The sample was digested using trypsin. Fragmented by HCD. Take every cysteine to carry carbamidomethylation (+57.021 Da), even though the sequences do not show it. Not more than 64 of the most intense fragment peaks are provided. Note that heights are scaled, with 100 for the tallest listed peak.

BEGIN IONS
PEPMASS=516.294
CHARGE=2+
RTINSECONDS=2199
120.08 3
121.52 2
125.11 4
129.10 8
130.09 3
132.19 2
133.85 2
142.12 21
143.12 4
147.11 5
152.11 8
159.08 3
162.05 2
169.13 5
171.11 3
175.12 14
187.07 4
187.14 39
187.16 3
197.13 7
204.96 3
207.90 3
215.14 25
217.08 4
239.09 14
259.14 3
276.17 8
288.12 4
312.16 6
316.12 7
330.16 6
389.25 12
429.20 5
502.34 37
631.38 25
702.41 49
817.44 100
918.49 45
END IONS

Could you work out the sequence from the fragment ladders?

A precursor at m/z 516.294 with charge 2+ means a neutral mass of 1030.573 Da.

y ions in order from the C-terminus, measured from water plus a proton (19.018):
y1 175.12: +156.10 = R
y2 276.17: +101.05 = T
y3 389.25: +113.08 = L/I
y4 502.34: +113.09 = L/I
y5 631.38: +129.04 = a mass that would fit E
y6 702.41: +71.03 = A
y7 817.44: +115.03 = D
y8 918.49: +101.05 = T
Gap from the last y ion to MH+: 113.09 = L/I

b series, N-terminal end first, starting from the mass of a proton (1.007):
b2 215.14: +214.13 = tentatively L/I + T, order unknown
b3 330.16: +115.02 = D

From these steps alone: LTDA<gap 129.04>LLTR. Each L may be isoleucine.

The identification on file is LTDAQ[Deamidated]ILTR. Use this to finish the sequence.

129.04 = Q[Deamidated] (calculated 129.043)
Calculated mass 1030.566 Da; observed 1030.573 Da.

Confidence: firm
Fragment matches: DA-CO internal at 159.08; y1 at 175.12; DA internal at 187.07; a2 at 187.14; b2-H2O at 197.13; b2 at 215.14; TD internal at 217.08; y2-NH3 at 259.14; y2 at 276.17; TDA internal at 288.12; b3-H2O at 312.16; DAQ[Deamidated] internal at 316.12; b3 at 330.16; y3 at 389.25; DAQ[Deamidated]I internal at 429.20; y4 at 502.34; y5 at 631.38; y6 at 702.41; y7 at 817.44; y8 at 918.49